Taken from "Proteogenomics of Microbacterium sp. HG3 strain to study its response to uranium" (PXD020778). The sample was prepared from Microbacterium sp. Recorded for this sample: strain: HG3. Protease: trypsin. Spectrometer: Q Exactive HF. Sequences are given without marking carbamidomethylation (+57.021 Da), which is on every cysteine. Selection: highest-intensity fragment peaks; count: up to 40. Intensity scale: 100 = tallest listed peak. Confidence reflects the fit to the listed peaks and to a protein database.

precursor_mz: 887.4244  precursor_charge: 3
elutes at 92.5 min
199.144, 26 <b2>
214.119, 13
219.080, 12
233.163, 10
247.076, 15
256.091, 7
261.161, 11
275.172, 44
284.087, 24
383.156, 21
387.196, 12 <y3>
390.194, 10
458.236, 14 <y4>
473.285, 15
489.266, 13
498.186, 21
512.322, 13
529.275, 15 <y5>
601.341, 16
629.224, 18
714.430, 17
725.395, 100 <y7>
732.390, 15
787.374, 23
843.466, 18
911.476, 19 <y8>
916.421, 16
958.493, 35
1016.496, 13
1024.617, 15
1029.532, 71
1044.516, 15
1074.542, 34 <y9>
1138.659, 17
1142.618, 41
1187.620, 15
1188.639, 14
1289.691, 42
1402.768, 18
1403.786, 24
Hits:
1. VVVSDGGHFIGWANM[Oxidation]YWPVAAPDR 0.90
PTMs: oxidation on M15
Explained intensity: 25%
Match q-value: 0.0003
Precursor neutral mass: 2659.251 Da